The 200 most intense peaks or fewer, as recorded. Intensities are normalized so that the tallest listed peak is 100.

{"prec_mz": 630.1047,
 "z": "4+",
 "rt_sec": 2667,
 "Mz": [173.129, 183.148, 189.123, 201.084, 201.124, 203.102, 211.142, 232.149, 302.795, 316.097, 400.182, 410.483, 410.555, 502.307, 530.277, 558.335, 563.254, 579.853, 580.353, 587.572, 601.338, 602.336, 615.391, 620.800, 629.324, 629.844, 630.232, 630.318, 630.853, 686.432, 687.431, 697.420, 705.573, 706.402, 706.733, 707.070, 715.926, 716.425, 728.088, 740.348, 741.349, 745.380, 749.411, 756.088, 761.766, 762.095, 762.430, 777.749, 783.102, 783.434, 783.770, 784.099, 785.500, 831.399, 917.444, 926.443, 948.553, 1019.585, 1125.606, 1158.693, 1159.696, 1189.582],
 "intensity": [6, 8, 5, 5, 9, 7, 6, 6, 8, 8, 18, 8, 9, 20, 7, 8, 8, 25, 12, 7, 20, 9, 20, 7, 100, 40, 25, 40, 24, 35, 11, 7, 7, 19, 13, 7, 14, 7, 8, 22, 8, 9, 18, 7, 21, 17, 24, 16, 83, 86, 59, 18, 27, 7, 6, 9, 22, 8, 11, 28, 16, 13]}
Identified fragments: internal VT-CO = 173.129, internal PL-CO = 183.148, internal VT = 201.124, internal PL = 211.142, y4 = 502.307, y10^2+ = 579.853, y10^2+ isotope = 580.353, y21^4+ = 587.572, y5 = 615.391, y6 = 686.432, y6 isotope = 687.431, y19^3+ = 706.402, y19^3+ isotope = 706.733, y19^3+ 2nd isotope = 707.070, y13^2+ = 715.926, y13^2+ isotope = 716.425, y20^3+ = 749.411, y21^3+ = 783.102, y21^3+ isotope = 783.434, y21^3+ 2nd isotope = 783.770, y21^3+ 3rd isotope = 784.099, y7 = 785.500, y8 = 948.553, y10 = 1158.693, y10 isotope = 1159.696
Proposed peptides:
- AVTEM[Oxidation]NGRIVGSKPLYVALAQRK (good)
From protein: Polyadenylate-binding protein (Pabpc4, Q6PHQ9)

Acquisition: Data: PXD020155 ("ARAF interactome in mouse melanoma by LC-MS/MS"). The sample under study is from Mus musculus. Sample conditions: strain: NRAS-mutated mouse melanoma cells; material: cultured melanoma cells; medium: HAM F-12 with 10% fetal bovine serum; extract: anti-ARAF immunoprecipitation, on-bead tryptic digest. Cleavage enzyme: trypsin. Measured on Q Exactive HF-X (HCD).